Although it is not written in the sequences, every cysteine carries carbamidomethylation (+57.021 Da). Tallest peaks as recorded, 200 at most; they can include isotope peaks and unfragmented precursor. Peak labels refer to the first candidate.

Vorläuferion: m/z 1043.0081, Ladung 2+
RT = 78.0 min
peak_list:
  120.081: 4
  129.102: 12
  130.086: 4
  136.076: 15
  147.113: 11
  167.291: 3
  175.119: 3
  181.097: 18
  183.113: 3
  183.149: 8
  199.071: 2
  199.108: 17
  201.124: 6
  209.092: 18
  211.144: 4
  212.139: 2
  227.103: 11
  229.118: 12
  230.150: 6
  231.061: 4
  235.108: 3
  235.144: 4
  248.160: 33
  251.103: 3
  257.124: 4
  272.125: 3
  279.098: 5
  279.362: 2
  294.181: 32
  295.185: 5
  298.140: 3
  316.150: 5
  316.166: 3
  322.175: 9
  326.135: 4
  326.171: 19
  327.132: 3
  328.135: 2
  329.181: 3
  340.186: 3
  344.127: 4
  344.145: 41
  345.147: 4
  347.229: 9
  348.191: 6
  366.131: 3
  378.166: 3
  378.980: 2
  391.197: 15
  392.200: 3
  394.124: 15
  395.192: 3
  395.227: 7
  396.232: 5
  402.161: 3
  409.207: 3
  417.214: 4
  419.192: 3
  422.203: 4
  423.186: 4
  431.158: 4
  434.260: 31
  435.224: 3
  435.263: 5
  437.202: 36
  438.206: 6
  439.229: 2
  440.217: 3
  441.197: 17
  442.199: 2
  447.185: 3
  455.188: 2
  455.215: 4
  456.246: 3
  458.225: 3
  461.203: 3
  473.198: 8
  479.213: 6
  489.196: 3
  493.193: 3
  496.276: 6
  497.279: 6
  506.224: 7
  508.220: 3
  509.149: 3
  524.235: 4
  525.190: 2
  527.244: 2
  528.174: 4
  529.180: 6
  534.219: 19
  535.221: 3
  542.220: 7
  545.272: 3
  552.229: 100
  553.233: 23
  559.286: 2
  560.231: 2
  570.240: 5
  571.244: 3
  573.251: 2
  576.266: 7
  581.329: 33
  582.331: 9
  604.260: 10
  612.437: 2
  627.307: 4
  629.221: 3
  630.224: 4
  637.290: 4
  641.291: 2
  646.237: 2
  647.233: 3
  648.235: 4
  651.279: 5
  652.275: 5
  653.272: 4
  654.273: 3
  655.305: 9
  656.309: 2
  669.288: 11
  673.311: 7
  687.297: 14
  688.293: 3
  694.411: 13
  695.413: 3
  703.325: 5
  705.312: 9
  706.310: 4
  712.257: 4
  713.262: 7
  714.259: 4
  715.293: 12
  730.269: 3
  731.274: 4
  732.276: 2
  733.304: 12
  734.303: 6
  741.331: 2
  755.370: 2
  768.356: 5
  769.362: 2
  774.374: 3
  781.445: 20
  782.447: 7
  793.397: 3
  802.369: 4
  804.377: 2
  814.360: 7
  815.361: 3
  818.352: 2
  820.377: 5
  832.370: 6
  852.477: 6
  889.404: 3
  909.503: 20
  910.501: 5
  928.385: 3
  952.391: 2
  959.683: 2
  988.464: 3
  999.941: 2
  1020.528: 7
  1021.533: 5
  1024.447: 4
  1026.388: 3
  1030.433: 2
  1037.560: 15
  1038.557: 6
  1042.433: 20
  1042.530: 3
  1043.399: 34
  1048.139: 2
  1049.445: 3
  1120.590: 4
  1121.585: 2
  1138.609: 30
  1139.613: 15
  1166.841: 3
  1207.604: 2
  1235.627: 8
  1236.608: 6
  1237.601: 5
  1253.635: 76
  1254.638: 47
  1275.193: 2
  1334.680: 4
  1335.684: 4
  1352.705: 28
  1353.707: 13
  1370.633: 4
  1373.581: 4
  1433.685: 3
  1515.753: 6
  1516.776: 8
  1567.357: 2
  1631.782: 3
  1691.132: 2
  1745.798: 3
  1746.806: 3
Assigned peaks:
* 147.113 = y(1) +K
* 248.160 = y(2) +T
* 347.229 = y(3) +V
* 434.260 = y(4) +S
* 581.329 = y(5) +F
* 694.411 = y(6) +L
* 781.445 = y(7) +S
* 852.477 = y(8) +A
* 909.503 = y(9) +G
* 1037.560 = y(10) +Q
* 1138.609 = y(11) +T
* 1253.635 = y(12) +N(deam)
* 1352.705 = y(13) +V
* 227.103 = b(2) +EP
* 340.186 = b(3) +L
* 455.215 = b(4) +D
* 570.240 = b(5) +D
* 733.304 = b(6) +Y
* 832.370 = b(7) +V
* 129.102 = y(1)-H2O
* 130.086 = y(1)-NH3
* 230.150 = y(2)-H2O
* 1020.528 = y(10)-NH3
* 1120.590 = y(11)-H2O
* 1235.627 = y(12)-H2O
* 1236.608 = y(12)-NH3
* 1335.684 = y(13)-NH3
* 209.092 = b(2)-H2O
* 322.175 = b(3)-H2O
* 437.202 = b(4)-H2O
* 552.229 = b(5)-H2O
* 715.293 = b(6)-H2O
* 814.360 = b(7)-H2O
* 1030.433 = b(9)-H2O
* 1373.581 = b(13)-H2O
* 199.108 = a(2)
* 705.312 = a(6)
* 804.377 = a(7)
* 183.113 = int SL-H2O
* 183.149 = int PL-CO
* 201.124 = int SL
* 211.144 = int PL
* 229.118 = int LD
* 231.061 = int DD
* 235.108 = int FS
* 251.103 = int DY-CO
* 257.124 = int QGA
* 279.098 = int DY
* 298.140 = int VN(deam)T-H2O
* 316.150 = int VN(deam)T
* 326.171 = int PLD
* 329.181 = int GASL
* 344.145 = int LDD
* 348.191 = int SLF
* 378.166 = int DYV
* 394.124 = int DDY
* 402.161 = int N(deam)TQG
* 435.224 = int SLFS
* 441.197 = int PLDD
* 479.213 = int YVN(deam)T
* 493.193 = int DDYV
* 604.260 = int PLDDY
* 703.325 = int PLDDYV
* 120.081 = imm(F)
* 136.076 = imm(Y)
* 345.147 = int LDD 13C
* 435.263 = y(4) 13C
* 438.206 = b(4)-H2O 13C
* 442.199 = int PLDD 13C
* 553.233 = b(5)-H2O 13C
* 571.244 = b(5) 13C
* 582.331 = y(5) 13C
* 695.413 = y(6) 13C
* 706.310 = a(6) 13C
* 734.303 = b(6) 13C
* 782.447 = y(7) 13C
* 815.361 = b(7)-H2O 13C
* 910.501 = y(9) 13C
* 1021.533 = y(10)-NH3 13C
* 1038.557 = y(10) 13C
* 1121.585 = y(11)-H2O 13C
* 1139.613 = y(11) 13C
* 1237.601 = y(12)-NH3 13C
* 1254.638 = y(12) 13C
* 1353.707 = y(13) 13C
Rank 1: EPLDDYVN(deam)TQGASLFSVTK - near certain
Modifications: deamidation on N8; Precursor mass error: +3.2 ppm; Explained intensity: 65%; Bond coverage: 17 of 18; Observed mass: 2084.002 Da

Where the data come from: Species sampled: Homo sapiens. The sample: clinical group: histologically normal; time: adult; material: gallbladder; extract: basic reversed-phase peptide fractionation; method: basic reversed-phase fractionation, LTQ Orbitrap Elite; fraction: 09. Note that fragmentation was by HCD.